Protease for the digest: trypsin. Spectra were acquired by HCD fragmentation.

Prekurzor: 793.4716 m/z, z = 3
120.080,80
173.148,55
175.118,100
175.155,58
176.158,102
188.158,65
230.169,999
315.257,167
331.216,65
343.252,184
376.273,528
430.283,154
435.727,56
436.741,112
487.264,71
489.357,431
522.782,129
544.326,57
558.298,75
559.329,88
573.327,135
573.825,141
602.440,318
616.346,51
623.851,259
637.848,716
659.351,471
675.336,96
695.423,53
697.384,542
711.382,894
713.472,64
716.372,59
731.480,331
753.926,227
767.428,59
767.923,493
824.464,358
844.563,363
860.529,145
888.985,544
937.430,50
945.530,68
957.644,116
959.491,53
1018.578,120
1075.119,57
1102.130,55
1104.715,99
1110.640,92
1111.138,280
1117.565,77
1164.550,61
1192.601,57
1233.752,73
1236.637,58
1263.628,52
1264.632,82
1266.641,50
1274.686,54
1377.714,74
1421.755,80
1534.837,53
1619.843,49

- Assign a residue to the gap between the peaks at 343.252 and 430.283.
  For a gap of 87.031, the match is serine (S), with residue mass 87.032.

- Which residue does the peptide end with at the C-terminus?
  Lysine (K).

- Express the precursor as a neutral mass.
  It comes to 2377.393 Da, via (m/z − 1.00728) × 3.

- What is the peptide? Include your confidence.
  [TMT6plex]-LSNDK[TMT6plex]EEFILEILK[TMT6plex]
Confidence: 0.99
Other possibilities: none close

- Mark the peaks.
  {"120.080": "F immonium", "230.169": "tag ion", "315.257": "a1", "343.252": "b1", "376.273": "y1", "430.283": "b2", "489.357": "y2", "544.326": "b3", "573.327": "b6++", "573.825": "b6++ iso1", "602.440": "y3", "616.346": "K[TMT6plex]EE internal", "637.848": "b7++", "659.351": "b4", "711.382": "b8++", "713.472": "y4-H2O", "716.372": "NDK[TMT6plex]E internal", "731.480": "y4", "767.923": "b9++", "824.464": "b10++", "844.563": "y5", "860.529": "y10++", "888.985": "b11++", "945.530": "b12++", "957.644": "y6", "1018.578": "y13++", "1104.715": "y7", "1233.752": "y8", "1274.686": "b7", "1421.755": "b8", "1534.837": "b9"}
Likely co-fragmented peptide: [TMT6plex]-RGTGGVDTAAVGAVFDISNADR (3+), giving y1 175.118, y6 675.336, y8 937.430, y11 1164.550, y12 1263.628